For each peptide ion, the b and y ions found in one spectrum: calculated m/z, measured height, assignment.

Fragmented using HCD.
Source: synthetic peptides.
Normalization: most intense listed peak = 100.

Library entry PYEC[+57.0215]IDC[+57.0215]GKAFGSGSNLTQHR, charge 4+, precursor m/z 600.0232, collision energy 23
* 540.595 -> 33 y15+++
* 541.284 -> 100 y4+
* 712.990 -> 100 y19+++
* 767.344 -> 67 y20+++
* 872.359 -> 33 b16++

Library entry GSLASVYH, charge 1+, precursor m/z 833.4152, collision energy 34
* 156.077 -> 100 y1+
* 258.145 -> 13 b3+
* 319.140 -> 99 y2+
* 329.182 -> 11 b4+
* 416.214 -> 10 b5+
* 418.208 -> 13 y3+
* 505.241 -> 17 y4+
* 515.282 -> 5 b6+
* 576.278 -> 8 y5+
* 678.346 -> 2 b7+
* 689.362 -> 2 y6+

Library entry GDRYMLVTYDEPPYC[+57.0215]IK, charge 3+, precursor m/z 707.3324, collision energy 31
* 147.113 -> 8 y1+
* 260.197 -> 2 y2+
* 340.675 -> 5 y5++
* 389.202 -> 40 y6++
* 420.228 -> 8 y3+
* 583.291 -> 2 y4+
* 623.261 -> 8 b5+
* 680.344 -> 36 y5+
* 736.345 -> 30 b6+
* 777.396 -> 100 y6+
* 835.413 -> 38 b7+
* 906.439 -> 7 y7+
* 936.461 -> 23 b8+
* 1021.466 -> 17 y8+
* 1099.524 -> 2 b9+
* 1184.529 -> 7 y9+
* 1214.551 -> 14 b10+
* 1285.577 -> 5 y10+
* 1343.594 -> 12 b11+

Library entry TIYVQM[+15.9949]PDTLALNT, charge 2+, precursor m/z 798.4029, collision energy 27
* 120.066 -> 8 y1+
* 215.139 -> 83 b2+
* 234.108 -> 100 y2+
* 347.193 -> 21 y3+
* 378.202 -> 97 b3+
* 418.230 -> 7 y4+
* 477.271 -> 29 b4+
* 531.314 -> 3 y5+
* 605.329 -> 18 b5+
* 752.365 -> 51 b6+
* 844.441 -> 31 y8+
* 964.444 -> 13 b8+
* 991.477 -> 4 y9+
* 1065.492 -> 20 b9+
* 1119.535 -> 4 y10+
* 1178.576 -> 14 b10+
* 1249.613 -> 34 b11+
* 1362.697 -> 7 b12+

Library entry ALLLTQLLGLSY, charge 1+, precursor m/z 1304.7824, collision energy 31
* 185.128 -> 28 b2+
* 269.113 -> 9 y2+
* 298.213 -> 88 b3+
* 411.297 -> 62 b4+
* 512.344 -> 43 b5+
* 640.403 -> 100 b6+
* 665.387 -> 6 y6+
* 753.487 -> 95 b7+
* 866.571 -> 18 b8+
* 923.592 -> 29 b9+
* 1123.708 -> 8 b11+

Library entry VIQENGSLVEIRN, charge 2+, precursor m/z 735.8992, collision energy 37
* 133.061 -> 21 y1+
* 213.160 -> 45 b2+
* 289.162 -> 35 y2+
* 341.218 -> 31 b3+
* 402.246 -> 90 y3+
* 470.261 -> 6 b4+
* 531.289 -> 78 y4+
* 630.357 -> 65 y5+
* 743.441 -> 41 y6+
* 830.473 -> 27 y7+
* 887.495 -> 76 y8+
* 1001.537 -> 100 y9+
* 1130.580 -> 78 y10+
* 1258.639 -> 42 y11+

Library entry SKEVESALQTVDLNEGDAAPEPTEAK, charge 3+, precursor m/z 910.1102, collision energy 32
* 147.113 -> 3 y1+
* 216.134 -> 9 b2+
* 218.150 -> 10 y2+
* 345.177 -> 7 b3+
* 347.193 -> 6 y3+
* 386.198 -> 9 y7++
* 421.716 -> 1 y8++
* 444.245 -> 6 b4+
* 448.240 -> 4 y4+
* 486.753 -> 2 b9++
* 537.277 -> 5 b10++
* 545.293 -> 93 y5+
* 573.288 -> 11 b5+
* 660.320 -> 5 b6+
* 674.336 -> 6 y6+
* 731.357 -> 13 b7+
* 771.388 -> 100 y7+
* 822.410 -> 2 b15++
* 842.425 -> 28 y8+
* 844.441 -> 19 b8+
* 913.463 -> 19 y9+
* 972.500 -> 11 b9+
* 1028.490 -> 8 y10+
* 1073.547 -> 6 b10+
* 1085.511 -> 28 y11+
* 1172.616 -> 5 b11+
* 1214.554 -> 7 y12+
* 1287.643 -> 9 b12+
* 1328.596 -> 7 y13+
* 1400.727 -> 2 b13+
* 1441.681 -> 2 y14+
* 1556.708 -> 3 y15+

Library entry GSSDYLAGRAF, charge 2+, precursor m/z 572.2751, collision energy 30
* 145.061 -> 10 b2+
* 166.086 -> 5 y1+
* 232.093 -> 1 b3+
* 237.123 -> 4 y2+
* 317.687 -> 1 y6++
* 347.120 -> 13 b4+
* 393.224 -> 3 y3+
* 399.219 -> 1 y7++
* 450.246 -> 47 y4+
* 510.183 -> 9 b5+
* 521.283 -> 100 y5+
* 623.267 -> 3 b6+
* 634.367 -> 73 y6+
* 694.304 -> 1 b7+
* 797.430 -> 28 y7+
* 907.427 -> 4 b9+
* 912.457 -> 14 y8+
* 978.464 -> 2 b10+
* 999.489 -> 8 y9+

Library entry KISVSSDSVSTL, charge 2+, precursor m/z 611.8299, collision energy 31
* 132.102 -> 41 y1+
* 233.150 -> 100 y2+
* 242.186 -> 10 b2+
* 320.182 -> 29 y3+
* 329.218 -> 7 b3+
* 359.193 -> 3 b7++
* 402.709 -> 12 b8++
* 428.287 -> 22 b4+
* 495.759 -> 6 b10++
* 515.319 -> 10 b5+
* 602.351 -> 9 b6+
* 717.378 -> 27 b7+
* 804.410 -> 65 b8+
* 903.478 -> 87 b9+
* 990.510 -> 52 b10+
* 1091.558 -> 18 b11+

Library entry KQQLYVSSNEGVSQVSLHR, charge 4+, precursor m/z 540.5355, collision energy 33
* 175.119 -> 25 y1+
* 247.145 -> 8 y6+++
* 257.161 -> 5 b2+
* 276.156 -> 2 y7+++
* 312.178 -> 27 y2+
* 331.187 -> 2 b5++
* 385.219 -> 19 b3+
* 413.730 -> 20 y7++
* 424.237 -> 5 b7++
* 425.262 -> 18 y3+
* 463.264 -> 7 y8++
* 491.775 -> 22 y9++
* 498.303 -> 78 b4+
* 512.294 -> 72 y4+
* 556.296 -> 12 y10++
* 611.362 -> 50 y5+
* 613.318 -> 9 y11++
* 656.834 -> 15 y12++
* 661.367 -> 75 b5+
* 700.350 -> 28 y13++
* 739.421 -> 21 y6+
* 749.884 -> 6 y14++
* 760.435 -> 21 b6+
* 826.453 -> 100 y7+
* 847.467 -> 2 b7+
* 925.521 -> 13 y8+
* 934.499 -> 2 b8+
* 982.543 -> 33 y9+
* 1111.585 -> 8 y10+